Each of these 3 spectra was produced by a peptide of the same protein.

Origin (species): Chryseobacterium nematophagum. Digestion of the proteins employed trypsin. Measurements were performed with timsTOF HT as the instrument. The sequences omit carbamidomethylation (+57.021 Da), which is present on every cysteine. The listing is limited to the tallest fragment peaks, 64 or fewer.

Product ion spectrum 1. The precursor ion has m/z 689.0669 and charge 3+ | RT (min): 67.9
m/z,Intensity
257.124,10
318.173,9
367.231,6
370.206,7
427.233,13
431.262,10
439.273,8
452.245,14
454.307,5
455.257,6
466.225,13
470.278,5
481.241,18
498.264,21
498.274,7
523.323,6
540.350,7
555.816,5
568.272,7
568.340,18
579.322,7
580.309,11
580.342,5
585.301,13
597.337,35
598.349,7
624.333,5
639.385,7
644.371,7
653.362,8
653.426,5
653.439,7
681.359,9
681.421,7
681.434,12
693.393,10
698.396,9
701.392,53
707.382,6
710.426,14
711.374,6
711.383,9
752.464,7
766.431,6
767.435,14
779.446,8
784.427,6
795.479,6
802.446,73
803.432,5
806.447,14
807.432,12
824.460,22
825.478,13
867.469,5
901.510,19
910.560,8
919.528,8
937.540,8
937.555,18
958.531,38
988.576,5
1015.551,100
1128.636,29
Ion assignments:
318.17,y3+ +GNK
431.26,y4+ +I
644.37,y6+ +NV
701.39,y7+ +G
802.45,y8+ +T
901.51,y9+ +V
958.53,y10+ +G
1015.55,y11+ +G
1128.64,y12+ +I
257.12,b3+ +NAA
370.21,b4+ +L
427.23,b5+ +G
498.26,b6+ +A
597.34,b7+ +V
710.43,b8+ +L
767.44,b9+ +G
824.46,b10+ +G
937.54,b11+ +I
784.43,y8-H2O+
555.82,y12-H2O++
481.24,b6-NH3+
579.32,b7-H2O+
580.31,b7-NH3+
693.39,b8-NH3+
806.45,b10-H2O+
807.43,b10-NH3+
919.53,b11-H2O+
Candidates: {"NAALGAVLGGIIGGVTGNVIGNK": 0.99}

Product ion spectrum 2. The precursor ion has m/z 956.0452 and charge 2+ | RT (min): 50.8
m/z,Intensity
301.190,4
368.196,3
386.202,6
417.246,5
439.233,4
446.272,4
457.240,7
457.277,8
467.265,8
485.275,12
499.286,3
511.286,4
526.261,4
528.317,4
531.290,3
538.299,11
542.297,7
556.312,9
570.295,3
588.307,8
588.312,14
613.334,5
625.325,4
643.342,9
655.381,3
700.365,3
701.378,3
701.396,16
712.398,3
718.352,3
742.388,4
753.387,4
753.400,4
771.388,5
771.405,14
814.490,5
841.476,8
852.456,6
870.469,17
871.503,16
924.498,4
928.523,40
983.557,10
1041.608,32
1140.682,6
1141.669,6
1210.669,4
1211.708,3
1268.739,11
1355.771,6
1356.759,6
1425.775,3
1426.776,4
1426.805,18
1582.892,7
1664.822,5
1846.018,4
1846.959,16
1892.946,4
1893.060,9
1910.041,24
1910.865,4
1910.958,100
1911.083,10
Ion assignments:
417.25,y4+
531.29,y5+ +N
588.31,y6+ +G
701.40,y7+ +L
814.49,y8+ +I
871.50,y9+ +G
928.52,y10+ +G
1041.61,y11+ +I
1140.68,y12+ +V
1211.71,y13+ +A
1268.74,y14+ +G
1355.77,y15+ +S
1426.81,y16+ +A
1582.89,y18+ +GV
841.48,y19++ +V
386.20,b5+
485.28,b6+ +V
556.31,b7+ +A
643.34,b8+ +S
700.37,b9+ +G
771.41,b10+ +A
870.47,b11+ +V
983.56,b12+ +I
1210.67,b15+ +GGI
368.20,b5-H2O+
467.27,b6-H2O+
538.30,b7-H2O+
625.33,b8-H2O+
753.39,b10-H2O+
852.46,b11-H2O+
457.28,a6+
528.32,a7+
1911.08,prec+
Candidates: {"GTAVGVASGAVIGGILGNNVGK": 0.99}

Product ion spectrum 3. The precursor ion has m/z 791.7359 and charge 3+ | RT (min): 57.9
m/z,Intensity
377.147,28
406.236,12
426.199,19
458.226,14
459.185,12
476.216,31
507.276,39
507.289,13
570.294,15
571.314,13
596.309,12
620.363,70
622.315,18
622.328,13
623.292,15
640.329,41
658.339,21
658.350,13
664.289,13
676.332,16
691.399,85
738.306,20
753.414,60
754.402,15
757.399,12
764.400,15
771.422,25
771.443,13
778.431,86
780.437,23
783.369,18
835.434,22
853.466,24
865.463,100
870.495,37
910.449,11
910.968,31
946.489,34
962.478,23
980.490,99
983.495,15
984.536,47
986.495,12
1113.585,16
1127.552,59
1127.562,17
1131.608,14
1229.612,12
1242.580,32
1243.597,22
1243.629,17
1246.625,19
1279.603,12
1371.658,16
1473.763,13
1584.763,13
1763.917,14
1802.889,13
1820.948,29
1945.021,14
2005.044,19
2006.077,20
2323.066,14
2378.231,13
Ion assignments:
406.24,y4+
507.28,y5+ +T
620.36,y6+ +L
691.40,y7+ +A
778.43,y8+ +S
865.46,y9+ +S
980.49,y10+ +D
1127.56,y11+ +F
1242.58,y12+ +D
1802.89,y17+
571.31,b5+
658.34,b6+ +S
771.42,b7+ +I
870.50,b8+ +V
984.54,b9+ +N
1131.61,b10+ +F
1246.63,b11+ +D
962.48,y10-H2O+
1371.66,y13-H2O+
1584.76,y15-H2O+
640.33,b6-H2O+
753.41,b7-H2O+
754.40,b7-NH3+
853.47,b8-NH3+
1113.59,b10-H2O+
1229.61,b11-NH3+
377.15,internal NFD
458.23,internal TLNE
476.22,internal VNFD
Candidates: {"ITLNESIVNFDFDSSALTSTAK": 0.99}
Likely also present: AADLLAGPYRDVINAATMIGQSK (3+), giving y7+ 764.40, y8+ 835.43, y16+ 1763.92, y19+ 2005.04

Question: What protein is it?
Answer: Glycine zipper 2TM domain-containing protein (D1631_14620, A0A3M7LBG9).

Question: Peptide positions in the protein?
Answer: GTAVGVASGAVIGGILGNNVGK (34-55), NAALGAVLGGIIGGVTGNVIGNK (58-80), ITLNESIVNFDFDSSALTSTAK (106-127).

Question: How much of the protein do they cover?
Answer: They cover 67 of 230 residues (29%).